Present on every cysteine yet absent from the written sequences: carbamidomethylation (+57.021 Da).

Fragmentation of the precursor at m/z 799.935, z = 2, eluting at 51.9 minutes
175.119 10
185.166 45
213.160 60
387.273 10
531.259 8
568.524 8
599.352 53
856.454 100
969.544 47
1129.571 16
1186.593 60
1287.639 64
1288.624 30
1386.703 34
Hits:
- VIVTGCLGAEPDVIR: 99%
Modifications: only the fixed ones | Intensity explained: 92% | Source protein: Ribosomal protein uS12 methylthiotransferase RimO (rimO, Q577W6) | Location: 73-87 | Organism: Brucella abortus | Neutral mass: 1597.855 Da | Order not shown by the fragments: V1-I2, G8-E10, P11-D12, V13-I14
Ions assigned:
y1	175.119
a2	185.166
b2	213.160
y3	387.273
y5	599.352
y8	856.454
y9	969.544
y10	1129.571
y11	1186.593
y12	1287.639
y13	1386.703

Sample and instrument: This sample is of Brucella abortus origin. The sample: strain: 104-M; material: cells. Proteins were cut into peptides with trypsin. Acquired on Q Exactive.